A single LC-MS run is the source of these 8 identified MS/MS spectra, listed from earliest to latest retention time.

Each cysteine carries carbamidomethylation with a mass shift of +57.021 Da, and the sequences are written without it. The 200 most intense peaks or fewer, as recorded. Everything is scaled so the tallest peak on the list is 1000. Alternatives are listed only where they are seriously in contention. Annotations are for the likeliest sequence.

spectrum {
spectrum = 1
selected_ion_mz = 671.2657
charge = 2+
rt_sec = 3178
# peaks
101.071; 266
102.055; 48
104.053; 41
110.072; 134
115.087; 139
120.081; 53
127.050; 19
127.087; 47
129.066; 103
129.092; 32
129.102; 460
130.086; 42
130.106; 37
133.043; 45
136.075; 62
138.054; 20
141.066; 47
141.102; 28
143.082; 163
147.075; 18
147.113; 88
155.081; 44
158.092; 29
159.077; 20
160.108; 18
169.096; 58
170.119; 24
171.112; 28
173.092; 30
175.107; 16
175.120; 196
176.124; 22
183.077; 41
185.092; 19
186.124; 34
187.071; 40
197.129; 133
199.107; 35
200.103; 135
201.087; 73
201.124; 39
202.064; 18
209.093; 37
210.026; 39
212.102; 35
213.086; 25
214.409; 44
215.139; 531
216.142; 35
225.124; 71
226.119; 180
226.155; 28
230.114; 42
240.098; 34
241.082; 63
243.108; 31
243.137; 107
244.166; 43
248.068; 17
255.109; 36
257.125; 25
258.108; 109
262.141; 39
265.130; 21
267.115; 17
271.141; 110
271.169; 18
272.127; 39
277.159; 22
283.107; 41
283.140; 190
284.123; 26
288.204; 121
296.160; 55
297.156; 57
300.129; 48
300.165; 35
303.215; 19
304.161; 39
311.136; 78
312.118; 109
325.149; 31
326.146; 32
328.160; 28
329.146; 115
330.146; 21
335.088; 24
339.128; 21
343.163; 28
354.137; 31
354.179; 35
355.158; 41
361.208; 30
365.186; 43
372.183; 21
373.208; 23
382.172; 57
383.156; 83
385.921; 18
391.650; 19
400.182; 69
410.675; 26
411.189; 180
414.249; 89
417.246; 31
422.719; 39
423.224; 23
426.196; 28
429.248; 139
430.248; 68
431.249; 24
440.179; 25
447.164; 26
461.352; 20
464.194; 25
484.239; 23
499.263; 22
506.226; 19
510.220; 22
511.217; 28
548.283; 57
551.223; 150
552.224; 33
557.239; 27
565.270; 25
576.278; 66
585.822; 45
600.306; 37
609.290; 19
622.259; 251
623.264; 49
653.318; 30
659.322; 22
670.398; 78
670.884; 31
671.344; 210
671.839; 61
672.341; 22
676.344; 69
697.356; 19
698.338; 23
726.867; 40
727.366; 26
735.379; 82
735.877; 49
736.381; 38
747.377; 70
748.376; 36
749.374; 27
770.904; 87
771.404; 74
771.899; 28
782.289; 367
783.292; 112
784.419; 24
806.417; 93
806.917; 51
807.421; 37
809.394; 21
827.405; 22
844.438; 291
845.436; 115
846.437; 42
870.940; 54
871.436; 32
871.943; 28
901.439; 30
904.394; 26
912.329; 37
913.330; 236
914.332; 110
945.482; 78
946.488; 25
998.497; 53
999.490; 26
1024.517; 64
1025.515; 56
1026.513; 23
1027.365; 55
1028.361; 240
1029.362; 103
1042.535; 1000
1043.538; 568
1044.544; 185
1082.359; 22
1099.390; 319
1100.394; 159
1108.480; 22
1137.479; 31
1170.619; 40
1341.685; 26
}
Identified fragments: [(175.120, "y1 +R"), (304.161, "y2 +E"), (464.194, "y3 +C"), (551.223, "y4 +S"), (622.259, "y5 +A"), (782.289, "y6 +C"), (391.650, "y6++"), (913.330, "y7 +M"), (1028.361, "y8 +D"), (1099.390, "y9 +A"), (243.137, "b2 +EI"), (158.092, "y1-NH3"), (447.164, "y3-NH3"), (1082.359, "y9-NH3"), (225.124, "b2-H2O"), (296.160, "b3-H2O"), (411.189, "b4-H2O"), (102.055, "a1"), (215.139, "a2"), (104.053, "imm(M)"), (133.043, "imm(C(cam))"), (176.124, "y1 M+1"), (216.142, "a2 M+1"), (552.224, "y4 M+1"), (623.264, "y5 M+1"), (783.292, "y6 M+1"), (914.332, "y7 M+1"), (1029.362, "y8 M+1"), (1100.394, "y9 M+1")]
Plausible peptides:
* EIADMCASCER - 0.99
Precursor error: +0.7 ppm
Bond coverage: 9 of 10

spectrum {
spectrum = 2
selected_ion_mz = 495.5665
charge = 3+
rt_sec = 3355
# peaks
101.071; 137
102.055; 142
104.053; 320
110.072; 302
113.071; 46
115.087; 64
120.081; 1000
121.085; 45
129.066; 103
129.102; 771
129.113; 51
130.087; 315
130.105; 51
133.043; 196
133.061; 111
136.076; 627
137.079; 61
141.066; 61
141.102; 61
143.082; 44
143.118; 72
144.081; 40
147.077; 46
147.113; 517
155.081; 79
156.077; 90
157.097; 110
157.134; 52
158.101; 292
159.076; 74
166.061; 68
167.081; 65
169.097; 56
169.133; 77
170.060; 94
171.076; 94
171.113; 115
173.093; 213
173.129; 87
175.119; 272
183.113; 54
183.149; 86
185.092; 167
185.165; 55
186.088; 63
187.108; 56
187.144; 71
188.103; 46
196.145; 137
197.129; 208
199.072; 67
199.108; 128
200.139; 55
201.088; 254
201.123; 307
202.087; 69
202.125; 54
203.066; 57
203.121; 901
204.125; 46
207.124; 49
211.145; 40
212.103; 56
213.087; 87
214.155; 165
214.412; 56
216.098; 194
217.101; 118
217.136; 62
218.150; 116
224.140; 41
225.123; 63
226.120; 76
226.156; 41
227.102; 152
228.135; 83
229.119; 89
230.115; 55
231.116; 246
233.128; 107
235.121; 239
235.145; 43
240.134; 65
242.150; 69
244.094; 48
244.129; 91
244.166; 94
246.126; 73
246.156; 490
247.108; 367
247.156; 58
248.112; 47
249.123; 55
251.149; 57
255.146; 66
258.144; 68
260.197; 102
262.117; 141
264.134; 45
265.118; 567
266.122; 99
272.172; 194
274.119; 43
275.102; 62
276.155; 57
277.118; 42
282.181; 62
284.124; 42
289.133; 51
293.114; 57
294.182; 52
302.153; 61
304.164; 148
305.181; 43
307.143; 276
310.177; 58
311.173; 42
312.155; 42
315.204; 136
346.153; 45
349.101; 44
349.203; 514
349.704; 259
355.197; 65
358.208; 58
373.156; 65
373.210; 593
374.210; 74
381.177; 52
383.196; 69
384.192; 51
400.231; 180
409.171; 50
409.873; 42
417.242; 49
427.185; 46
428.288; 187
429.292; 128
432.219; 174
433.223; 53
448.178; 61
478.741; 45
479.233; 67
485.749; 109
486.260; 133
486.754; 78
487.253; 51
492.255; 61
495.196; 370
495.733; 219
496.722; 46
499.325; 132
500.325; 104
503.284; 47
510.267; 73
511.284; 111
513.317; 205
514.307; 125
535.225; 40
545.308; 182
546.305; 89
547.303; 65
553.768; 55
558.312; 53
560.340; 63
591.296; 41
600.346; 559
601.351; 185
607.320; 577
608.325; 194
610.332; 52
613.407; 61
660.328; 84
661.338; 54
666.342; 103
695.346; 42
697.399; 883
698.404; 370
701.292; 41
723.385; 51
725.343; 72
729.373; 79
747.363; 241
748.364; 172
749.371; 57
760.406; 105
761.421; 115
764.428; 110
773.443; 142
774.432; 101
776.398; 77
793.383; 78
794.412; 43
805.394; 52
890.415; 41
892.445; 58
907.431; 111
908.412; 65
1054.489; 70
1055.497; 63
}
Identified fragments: [(147.113, "y1 +K"), (276.155, "y2 +E"), (373.210, "y3 +P"), (187.108, "y3++"), (510.267, "y4 +H"), (607.320, "y5 +P"), (304.164, "y5++"), (793.383, "y7 +AD"), (907.431, "y8 +N"), (1054.489, "y9 +F"), (231.116, "b2 +MV"), (302.153, "b3 +A"), (129.102, "y1-H2O"), (130.087, "y1-NH3"), (258.144, "y2-H2O"), (355.197, "y3-H2O"), (492.255, "y4-H2O"), (203.121, "a2"), (284.124, "internal ADP"), (102.055, "imm(E)"), (104.053, "imm(M)"), (110.072, "imm(H)"), (120.081, "imm(F)"), (121.085, "imm(F) M+1"), (130.105, "y1-H2O M+1"), (204.125, "a2 M+1"), (374.210, "y3 M+1"), (608.325, "y5 M+1"), (1055.497, "y9 M+1")]
Plausible peptides:
* MVAEFNADPHPEK - 0.99
Precursor error: +0.7 ppm
Bond coverage: 10 of 12

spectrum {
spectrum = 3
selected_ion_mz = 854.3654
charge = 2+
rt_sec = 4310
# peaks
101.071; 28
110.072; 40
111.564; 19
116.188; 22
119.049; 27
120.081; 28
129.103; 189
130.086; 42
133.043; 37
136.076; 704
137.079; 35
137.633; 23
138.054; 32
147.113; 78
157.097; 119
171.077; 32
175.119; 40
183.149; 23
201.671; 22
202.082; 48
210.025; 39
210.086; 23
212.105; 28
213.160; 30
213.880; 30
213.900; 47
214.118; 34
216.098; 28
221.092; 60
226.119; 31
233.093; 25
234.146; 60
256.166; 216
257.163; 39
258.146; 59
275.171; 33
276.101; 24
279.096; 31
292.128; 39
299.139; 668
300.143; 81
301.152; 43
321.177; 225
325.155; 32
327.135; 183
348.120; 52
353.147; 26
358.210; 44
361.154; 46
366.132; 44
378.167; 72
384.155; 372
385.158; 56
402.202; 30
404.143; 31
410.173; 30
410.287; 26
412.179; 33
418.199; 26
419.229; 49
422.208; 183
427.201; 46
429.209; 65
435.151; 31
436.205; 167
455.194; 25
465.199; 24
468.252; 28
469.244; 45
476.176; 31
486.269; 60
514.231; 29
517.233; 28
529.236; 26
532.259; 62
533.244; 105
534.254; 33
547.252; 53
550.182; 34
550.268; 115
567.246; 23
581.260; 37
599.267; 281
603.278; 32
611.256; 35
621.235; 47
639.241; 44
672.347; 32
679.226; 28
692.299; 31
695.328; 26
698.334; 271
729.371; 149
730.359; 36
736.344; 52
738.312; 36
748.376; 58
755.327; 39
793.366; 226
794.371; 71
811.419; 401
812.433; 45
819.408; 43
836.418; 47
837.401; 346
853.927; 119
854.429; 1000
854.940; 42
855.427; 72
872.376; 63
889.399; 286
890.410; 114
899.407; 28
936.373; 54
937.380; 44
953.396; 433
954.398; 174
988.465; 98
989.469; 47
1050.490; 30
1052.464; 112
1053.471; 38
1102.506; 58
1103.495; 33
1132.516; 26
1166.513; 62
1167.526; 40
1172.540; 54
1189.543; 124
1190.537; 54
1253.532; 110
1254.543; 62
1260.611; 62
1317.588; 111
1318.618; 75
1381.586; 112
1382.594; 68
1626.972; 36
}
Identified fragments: [(147.113, "y1 +K"), (275.171, "y2 +Q"), (422.208, "y3 +M(ox)"), (550.268, "y4 +Q"), (736.344, "y5 +W"), (793.366, "y6 +G"), (953.396, "y7 +C"), (1052.464, "y8 +V"), (1166.513, "y9 +N"), (1253.532, "y10 +S"), (1381.586, "y12 +GA"), (327.135, "b2 +YY"), (384.155, "b3 +G"), (455.194, "b4 +A"), (755.327, "b7 +SNV"), (129.103, "y1-H2O"), (130.086, "y1-NH3"), (257.163, "y2-H2O"), (258.146, "y2-NH3"), (358.210, "y3-CH4SO"), (486.269, "y4-CH4SO"), (533.244, "y4-NH3"), (672.347, "y5-CH4SO"), (729.371, "y6-CH4SO"), (889.399, "y7-CH4SO"), (936.373, "y7-NH3"), (988.465, "y8-CH4SO"), (1102.506, "y9-CH4SO"), (1189.543, "y10-CH4SO"), (639.241, "b6-NH3"), (738.312, "b7-NH3"), (299.139, "a2"), (202.082, "internal SN"), (214.118, "internal NV"), (216.098, "internal GAS"), (221.092, "internal YG"), (276.101, "internal QM(ox)"), (292.128, "internal YGA"), (301.152, "internal SNV"), (101.071, "imm(Q)"), (133.043, "imm(C(cam))"), (136.076, "imm(Y)"), (137.079, "imm(Y) M+1"), (300.143, "a2 M+1"), (385.158, "b3 M+1"), (794.371, "y6 M+1"), (890.410, "y7-CH4SO M+1"), (937.380, "y7-NH3 M+1"), (954.398, "y7 M+1"), (989.469, "y8-CH4SO M+1"), (1053.471, "y8 M+1"), (1167.526, "y9 M+1"), (1190.537, "y10-CH4SO M+1"), (1254.543, "y10 M+1"), (1382.594, "y12 M+1")]
Plausible peptides:
* YYGASNVCGWQM(ox)QK - 0.99
Precursor error: -1.1 ppm
Bond coverage: 12 of 13

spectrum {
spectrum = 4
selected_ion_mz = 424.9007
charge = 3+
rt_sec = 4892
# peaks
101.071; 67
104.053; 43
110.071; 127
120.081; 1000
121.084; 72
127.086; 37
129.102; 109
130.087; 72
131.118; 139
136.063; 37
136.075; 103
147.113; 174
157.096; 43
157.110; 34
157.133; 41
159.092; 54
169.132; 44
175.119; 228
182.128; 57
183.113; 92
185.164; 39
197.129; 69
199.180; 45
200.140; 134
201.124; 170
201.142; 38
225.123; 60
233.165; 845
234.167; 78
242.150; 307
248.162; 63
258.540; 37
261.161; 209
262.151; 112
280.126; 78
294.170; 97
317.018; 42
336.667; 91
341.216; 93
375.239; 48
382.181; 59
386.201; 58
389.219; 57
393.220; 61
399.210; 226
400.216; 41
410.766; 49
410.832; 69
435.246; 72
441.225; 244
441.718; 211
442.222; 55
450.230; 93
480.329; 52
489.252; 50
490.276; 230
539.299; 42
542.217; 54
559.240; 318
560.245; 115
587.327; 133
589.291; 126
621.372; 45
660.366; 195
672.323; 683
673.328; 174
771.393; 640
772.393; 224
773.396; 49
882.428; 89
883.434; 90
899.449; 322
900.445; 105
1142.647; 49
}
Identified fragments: [(175.119, "y1 +R"), (262.151, "y2 +S"), (399.210, "y3 +H"), (559.240, "y4 +C"), (280.126, "y4++"), (672.323, "y5 +L"), (336.667, "y5++"), (771.393, "y6 +V"), (386.201, "y6++"), (899.449, "y7 +Q"), (450.230, "y7++"), (261.161, "b2 +LF"), (157.110, "y1-H2O"), (382.181, "y3-NH3"), (542.217, "y4-NH3"), (882.428, "y7-NH3"), (441.225, "y7-H2O++"), (441.718, "y7-NH3++"), (233.165, "a2"), (242.150, "internal IQ"), (341.216, "internal IQV"), (389.219, "internal FIQ"), (101.071, "imm(Q)"), (110.071, "imm(H)"), (120.081, "imm(F)"), (121.084, "imm(F) M+1"), (234.167, "a2 M+1"), (400.216, "y3 M+1"), (442.222, "y7-NH3++ M+1"), (560.245, "y4 M+1"), (673.328, "y5 M+1"), (772.393, "y6 M+1"), (773.396, "y6 M+2"), (883.434, "y7-NH3 M+1"), (900.445, "y7 M+1")]
Plausible peptides:
* LFIQVLCHSR - 0.99
Precursor error: -0.5 ppm
Bond coverage: 8 of 9
From protein: Uncharacterized protein (DPMN_180207, A0A9D4EHQ7)

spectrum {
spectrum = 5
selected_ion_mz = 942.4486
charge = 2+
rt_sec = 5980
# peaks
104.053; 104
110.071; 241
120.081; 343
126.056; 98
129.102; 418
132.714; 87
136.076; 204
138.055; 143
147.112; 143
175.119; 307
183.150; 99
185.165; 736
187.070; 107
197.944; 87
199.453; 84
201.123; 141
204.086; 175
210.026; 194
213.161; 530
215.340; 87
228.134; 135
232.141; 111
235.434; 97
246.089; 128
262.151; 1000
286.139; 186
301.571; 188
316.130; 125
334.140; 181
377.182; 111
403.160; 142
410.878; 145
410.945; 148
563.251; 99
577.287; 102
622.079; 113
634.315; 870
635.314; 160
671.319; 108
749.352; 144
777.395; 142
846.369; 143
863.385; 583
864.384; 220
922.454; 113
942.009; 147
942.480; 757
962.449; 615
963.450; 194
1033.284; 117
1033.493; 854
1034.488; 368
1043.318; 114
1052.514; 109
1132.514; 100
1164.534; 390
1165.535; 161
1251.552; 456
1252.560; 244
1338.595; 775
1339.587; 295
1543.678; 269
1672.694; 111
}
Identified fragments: [(175.119, "y1 +R"), (262.151, "y2 +S"), (377.182, "y3 +D"), (577.287, "y5 +SL"), (634.315, "y6 +G"), (749.352, "y7 +D"), (863.385, "y8 +N"), (962.449, "y9 +V"), (1033.493, "y10 +A"), (1164.534, "y11 +M"), (1251.552, "y12 +S"), (1338.595, "y13 +S"), (213.161, "b2 +LV"), (846.369, "y8-NH3"), (185.165, "a2"), (187.070, "internal EG"), (201.123, "internal SL"), (286.139, "internal VEG"), (316.130, "internal EGF-H2O"), (334.140, "internal EGF"), (104.053, "imm(M)"), (120.081, "imm(F)"), (635.314, "y6 M+1"), (864.384, "y8 M+1"), (963.450, "y9 M+1"), (1034.488, "y10 M+1"), (1165.535, "y11 M+1"), (1252.560, "y12 M+1")]
Plausible peptides:
* LVEGFSSMAVNDGSLDSR - 0.99
Precursor error: +5.1 ppm
Bond coverage: 13 of 17
From protein: Uncharacterized protein (DPMN_117003, A0A9D4KP16)

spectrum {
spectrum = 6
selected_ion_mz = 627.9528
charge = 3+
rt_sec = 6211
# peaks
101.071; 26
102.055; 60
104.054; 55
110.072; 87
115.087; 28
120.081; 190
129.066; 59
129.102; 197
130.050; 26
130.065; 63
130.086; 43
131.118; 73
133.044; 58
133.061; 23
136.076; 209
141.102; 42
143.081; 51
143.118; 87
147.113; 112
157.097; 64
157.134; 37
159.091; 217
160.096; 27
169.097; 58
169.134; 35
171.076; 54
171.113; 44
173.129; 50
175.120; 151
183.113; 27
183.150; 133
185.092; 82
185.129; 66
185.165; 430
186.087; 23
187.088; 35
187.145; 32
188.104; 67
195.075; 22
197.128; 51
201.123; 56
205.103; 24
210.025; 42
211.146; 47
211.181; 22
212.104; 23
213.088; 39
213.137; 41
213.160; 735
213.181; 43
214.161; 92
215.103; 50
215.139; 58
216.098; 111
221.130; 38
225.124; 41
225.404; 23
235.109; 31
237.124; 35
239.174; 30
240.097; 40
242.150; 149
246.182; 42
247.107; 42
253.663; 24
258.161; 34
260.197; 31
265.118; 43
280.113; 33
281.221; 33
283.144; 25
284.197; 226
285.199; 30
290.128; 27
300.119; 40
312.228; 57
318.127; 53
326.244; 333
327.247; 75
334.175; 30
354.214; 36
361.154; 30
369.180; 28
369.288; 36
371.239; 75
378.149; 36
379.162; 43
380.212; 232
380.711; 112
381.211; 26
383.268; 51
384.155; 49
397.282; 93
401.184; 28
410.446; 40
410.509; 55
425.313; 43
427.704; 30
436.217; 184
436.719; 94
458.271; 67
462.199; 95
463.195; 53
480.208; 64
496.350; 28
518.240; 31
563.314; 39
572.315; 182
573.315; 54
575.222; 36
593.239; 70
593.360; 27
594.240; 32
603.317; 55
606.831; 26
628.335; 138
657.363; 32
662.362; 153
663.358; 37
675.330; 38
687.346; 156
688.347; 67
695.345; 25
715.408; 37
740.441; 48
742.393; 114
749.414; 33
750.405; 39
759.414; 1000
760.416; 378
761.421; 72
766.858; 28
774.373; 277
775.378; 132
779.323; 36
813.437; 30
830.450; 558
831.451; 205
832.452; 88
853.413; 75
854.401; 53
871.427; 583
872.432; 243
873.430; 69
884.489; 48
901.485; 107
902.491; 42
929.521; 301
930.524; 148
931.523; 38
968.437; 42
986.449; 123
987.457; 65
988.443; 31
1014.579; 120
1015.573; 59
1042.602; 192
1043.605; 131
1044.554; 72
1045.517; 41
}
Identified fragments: [(175.120, "y1 +R"), (371.239, "y3 +PV"), (458.271, "y4 +S"), (572.315, "y5 +N"), (687.346, "y6 +D"), (774.373, "y7 +S"), (871.427, "y8 +P"), (436.217, "y8++"), (986.449, "y9 +D"), (216.098, "b2 +NT"), (379.162, "b3 +Y"), (480.208, "b4 +T"), (354.214, "y3-NH3"), (221.130, "y4-NH3++"), (853.413, "y8-H2O"), (854.401, "y8-NH3"), (427.704, "y8-NH3++"), (968.437, "y9-H2O"), (361.154, "b3-H2O"), (462.199, "b4-H2O"), (593.239, "b5-H2O"), (779.323, "b6-H2O"), (188.104, "a2"), (300.119, "internal DPS"), (401.184, "internal WVD"), (518.240, "internal TMWV"), (104.054, "imm(M)"), (136.076, "imm(Y)"), (159.091, "imm(W)"), (160.096, "imm(W) M+1"), (436.719, "y8++ M+1"), (573.315, "y5 M+1"), (594.240, "b5-H2O M+1"), (688.347, "y6 M+1"), (775.378, "y7 M+1"), (872.432, "y8 M+1"), (873.430, "y8 M+2"), (987.457, "y9 M+1")]
Plausible peptides:
* NTYTMWVDPSDNSPVR - 0.99
Precursor error: +0.1 ppm
Bond coverage: 11 of 15
From protein: Counting factor associated protein D (DPMN_137614, A0A9D4JHU1)

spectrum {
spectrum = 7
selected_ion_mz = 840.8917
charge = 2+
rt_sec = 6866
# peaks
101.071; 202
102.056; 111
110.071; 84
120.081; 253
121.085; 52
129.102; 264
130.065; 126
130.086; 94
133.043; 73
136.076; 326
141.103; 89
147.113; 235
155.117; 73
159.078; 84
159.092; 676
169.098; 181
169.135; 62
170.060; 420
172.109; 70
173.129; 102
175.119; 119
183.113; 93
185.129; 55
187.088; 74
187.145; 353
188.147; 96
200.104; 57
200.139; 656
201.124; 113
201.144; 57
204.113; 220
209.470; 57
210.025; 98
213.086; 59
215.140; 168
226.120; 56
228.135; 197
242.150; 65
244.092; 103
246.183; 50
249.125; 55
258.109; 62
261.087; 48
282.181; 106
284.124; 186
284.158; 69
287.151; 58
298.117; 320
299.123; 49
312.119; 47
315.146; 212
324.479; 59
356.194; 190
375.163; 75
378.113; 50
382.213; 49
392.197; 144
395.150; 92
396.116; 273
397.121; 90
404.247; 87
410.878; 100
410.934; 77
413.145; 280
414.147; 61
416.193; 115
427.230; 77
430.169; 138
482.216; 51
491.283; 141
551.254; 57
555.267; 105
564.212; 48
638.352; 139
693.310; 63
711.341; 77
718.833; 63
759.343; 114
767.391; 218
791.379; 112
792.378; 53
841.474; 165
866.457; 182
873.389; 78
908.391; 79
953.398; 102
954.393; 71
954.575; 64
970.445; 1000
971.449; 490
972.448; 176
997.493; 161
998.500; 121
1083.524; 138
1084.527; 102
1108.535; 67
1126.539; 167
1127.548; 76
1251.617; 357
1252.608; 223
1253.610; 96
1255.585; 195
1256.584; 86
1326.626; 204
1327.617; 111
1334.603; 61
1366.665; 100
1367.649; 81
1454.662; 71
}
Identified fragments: [(147.113, "y1 +K"), (392.197, "y3 +NM"), (555.267, "y4 +Y"), (759.343, "y6 +GF"), (873.389, "y7 +N"), (970.445, "y8 +P"), (1083.524, "y9 +L"), (1251.617, "y11 +PA"), (1366.665, "y12 +D"), (315.146, "b2 +WQ"), (430.169, "b3 +D"), (711.341, "b6 +PAL"), (1126.539, "b10"), (129.102, "y1-H2O"), (130.086, "y1-NH3"), (375.163, "y3-NH3"), (298.117, "b2-NH3"), (413.145, "b3-NH3"), (791.379, "b7-NH3"), (1108.535, "b10-H2O"), (287.151, "a2"), (282.181, "internal PAL"), (284.124, "internal DPA"), (416.193, "internal PNGF"), (101.071, "imm(Q)"), (120.081, "imm(F)"), (136.076, "imm(Y)"), (159.092, "imm(W)"), (121.085, "imm(F) M+1"), (299.123, "b2-NH3 M+1"), (414.147, "b3-NH3 M+1"), (792.378, "b7-NH3 M+1"), (971.449, "y8 M+1"), (972.448, "y8 M+2"), (1084.527, "y9 M+1"), (1127.548, "b10 M+1")]
Plausible peptides:
* WQDPALPNGFYNMK - 0.99
Precursor error: -4.6 ppm
Bond coverage: 9 of 13
From protein: Uncharacterized protein (DPMN_102053, A0A9D4R8U3)

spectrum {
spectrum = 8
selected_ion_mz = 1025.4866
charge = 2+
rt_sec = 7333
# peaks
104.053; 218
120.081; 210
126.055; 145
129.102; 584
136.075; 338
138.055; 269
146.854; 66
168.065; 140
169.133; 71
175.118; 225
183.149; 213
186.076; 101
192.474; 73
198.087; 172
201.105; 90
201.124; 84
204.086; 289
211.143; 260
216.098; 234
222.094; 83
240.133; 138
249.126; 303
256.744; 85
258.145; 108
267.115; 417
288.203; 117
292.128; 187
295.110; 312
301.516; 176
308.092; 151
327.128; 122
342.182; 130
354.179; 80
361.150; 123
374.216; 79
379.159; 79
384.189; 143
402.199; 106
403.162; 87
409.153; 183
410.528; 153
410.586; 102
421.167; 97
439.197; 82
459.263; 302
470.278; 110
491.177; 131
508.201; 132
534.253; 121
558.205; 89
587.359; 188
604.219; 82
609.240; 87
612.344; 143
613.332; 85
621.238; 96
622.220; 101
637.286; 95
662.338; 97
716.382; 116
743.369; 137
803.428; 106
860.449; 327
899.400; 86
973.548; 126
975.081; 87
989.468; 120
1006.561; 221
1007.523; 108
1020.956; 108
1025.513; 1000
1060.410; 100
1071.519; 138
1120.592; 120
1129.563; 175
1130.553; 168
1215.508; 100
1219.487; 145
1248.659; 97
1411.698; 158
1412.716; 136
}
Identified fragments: [(249.126, "y2 +MV"), (459.263, "y4 +PI"), (587.359, "y5 +K"), (803.428, "y7 +SE"), (860.449, "y8 +G"), (973.548, "y9 +I"), (1120.592, "y10 +F"), (1248.659, "y11 +Q"), (295.110, "b2 +MY"), (409.153, "b3 +N"), (621.238, "b5-H2O"), (622.220, "b5-NH3"), (1060.410, "b8-NH3"), (267.115, "a2"), (240.133, "internal IGS-H2O"), (258.145, "internal IGS"), (342.182, "internal PIM"), (361.150, "internal YNT-H2O"), (379.159, "internal YNT"), (402.199, "internal GSEK"), (403.162, "internal EYQ-H2O"), (421.167, "internal EYQ"), (439.197, "internal YQF"), (470.278, "internal KPIM"), (508.201, "internal YNTE"), (104.053, "imm(M)"), (120.081, "imm(F)"), (136.075, "imm(Y)")]
Plausible peptides:
* MYNTEYQFIGSEKPIMV - 0.99
Precursor error: -0.0 ppm
Bond coverage: 10 of 16
From protein: Uncharacterized protein (DPMN_008946, A0A9D4MX61)

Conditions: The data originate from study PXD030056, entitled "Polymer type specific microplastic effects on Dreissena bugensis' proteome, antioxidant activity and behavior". Species: Dreissena rostriformis bugensis. Conditions of this sample: material: digestive gland. The proteins were cleaved with trypsin. The mass spectrometer was Q Exactive HF-X.